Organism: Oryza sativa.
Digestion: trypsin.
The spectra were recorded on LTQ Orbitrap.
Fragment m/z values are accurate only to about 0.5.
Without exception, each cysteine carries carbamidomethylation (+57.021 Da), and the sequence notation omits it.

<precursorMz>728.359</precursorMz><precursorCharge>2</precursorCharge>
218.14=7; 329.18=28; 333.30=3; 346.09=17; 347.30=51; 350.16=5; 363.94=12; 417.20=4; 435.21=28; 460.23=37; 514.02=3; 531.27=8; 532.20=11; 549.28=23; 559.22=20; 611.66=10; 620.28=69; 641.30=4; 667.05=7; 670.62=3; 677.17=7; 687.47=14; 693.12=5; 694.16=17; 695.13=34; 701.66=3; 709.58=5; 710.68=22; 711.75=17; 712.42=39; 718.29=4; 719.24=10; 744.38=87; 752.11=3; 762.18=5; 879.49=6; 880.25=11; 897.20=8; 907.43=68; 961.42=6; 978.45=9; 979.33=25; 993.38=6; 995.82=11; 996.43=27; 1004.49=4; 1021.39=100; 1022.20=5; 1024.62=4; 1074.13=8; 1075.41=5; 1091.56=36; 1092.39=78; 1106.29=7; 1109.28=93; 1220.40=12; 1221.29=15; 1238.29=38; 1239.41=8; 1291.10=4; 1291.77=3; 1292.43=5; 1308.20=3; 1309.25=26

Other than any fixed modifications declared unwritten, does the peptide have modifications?
No.

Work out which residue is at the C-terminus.
Lysine, i.e. K.

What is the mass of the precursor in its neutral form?
(m/z − 1.00728) × 2 = 1454.703 Da.

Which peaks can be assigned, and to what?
[(218.14, "y2"), (347.30, "y3"), (460.23, "y4"), (559.22, "y5"), (687.47, "y6"), (744.38, "y7"), (907.43, "y8"), (1021.39, "y9"), (1092.39, "y10"), (620.28, "y11++"), (435.21, "b4"), (549.28, "b5"), (712.42, "b6"), (897.20, "b8"), (996.43, "b9"), (1109.28, "b10"), (1238.29, "b11"), (329.18, "y3-H2O"), (1004.49, "y9-NH3"), (1075.41, "y10-NH3"), (346.09, "b3-H2O"), (417.20, "b4-H2O"), (531.27, "b5-H2O"), (532.20, "b5-NH3"), (694.16, "b6-H2O"), (695.13, "b6-NH3"), (752.11, "b7-NH3"), (879.49, "b8-H2O"), (880.25, "b8-NH3"), (978.45, "b9-H2O"), (979.33, "b9-NH3"), (1091.56, "b10-H2O"), (1220.40, "b11-H2O"), (1292.43, "b12-NH3"), (363.94, "b3 or y7-H2O++"), (719.24, "p-H2O++"), (1022.20, "y9 13C"), (1239.41, "b11 13C")]

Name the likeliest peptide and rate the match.
DTFANYGQVIEAK
Est. probability: 99%
Also possible: none found